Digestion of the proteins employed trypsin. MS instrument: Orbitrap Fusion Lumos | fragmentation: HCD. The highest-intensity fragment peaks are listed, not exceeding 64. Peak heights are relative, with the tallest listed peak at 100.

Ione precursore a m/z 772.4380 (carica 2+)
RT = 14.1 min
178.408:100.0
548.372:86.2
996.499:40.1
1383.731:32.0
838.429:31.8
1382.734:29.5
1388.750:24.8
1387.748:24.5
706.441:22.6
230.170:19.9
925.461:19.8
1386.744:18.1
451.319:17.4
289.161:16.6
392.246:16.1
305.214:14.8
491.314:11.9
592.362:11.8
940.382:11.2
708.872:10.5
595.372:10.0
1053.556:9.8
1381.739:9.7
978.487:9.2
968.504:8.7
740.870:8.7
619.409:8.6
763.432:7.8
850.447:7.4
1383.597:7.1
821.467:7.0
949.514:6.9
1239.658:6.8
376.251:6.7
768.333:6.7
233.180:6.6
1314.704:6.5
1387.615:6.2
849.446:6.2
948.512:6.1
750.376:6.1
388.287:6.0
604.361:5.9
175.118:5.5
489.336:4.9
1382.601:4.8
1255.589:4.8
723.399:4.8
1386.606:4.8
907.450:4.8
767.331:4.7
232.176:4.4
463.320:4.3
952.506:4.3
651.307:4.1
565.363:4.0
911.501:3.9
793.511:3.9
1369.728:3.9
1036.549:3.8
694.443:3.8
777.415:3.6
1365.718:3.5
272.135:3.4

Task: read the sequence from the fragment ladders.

Precursor m/z 772.4380, charge 2+, neutral mass 1542.861 Da.

The y series is read from the C-terminus and starts from water plus a proton (19.018):
y1 451.319: +432.301 = K(+304.21)
y2 548.372: +97.053 = P
y3 619.409: +71.037 = A
y4 706.441: +87.032 = S
y5 821.467: +115.026 = D
y6 952.506: +131.039 = M
y7 1053.556: +101.050 = T
From the final y ion to the full peptide (MH+): 490.31 = a gap (could be S + V, after taking off the terminal +304.21, in either order)

Here is the b series, read from the N-terminus and starting from a proton (1.007):
b1 392.246: +391.239 = S with the terminal +304.21
b2 491.314: +99.068 = V
b3 592.362: +101.048 = T
b4 723.399: +131.037 = M
b5 838.429: +115.030 = D
b6 925.461: +87.032 = S
b7 996.499: +71.038 = A
MH+ minus water minus the last b ion: 529.36 = a gap (could be K(+304.21) + P, in either order)

The spectrum is assigned to (+304.21)-SVTMDSAPK(+304.21), calculated mass 1542.857 Da.

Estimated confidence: 99%
Fragment matches: 548.372 y2 | 996.499 b7 | 838.429 b5 | 706.441 y4 | 925.461 b6 | 451.319 y1 | 392.246 b1 | 305.214 whole tag | 491.314 b2 | 592.362 b3 | 1053.556 y7 | 978.487 b7-H2O | 968.504 a7 | 619.409 y3 | 763.432 prec-H2O++ | 821.467 y5 | 723.399 b4 | 907.450 b6-H2O | 463.320 a2 | 952.506 y6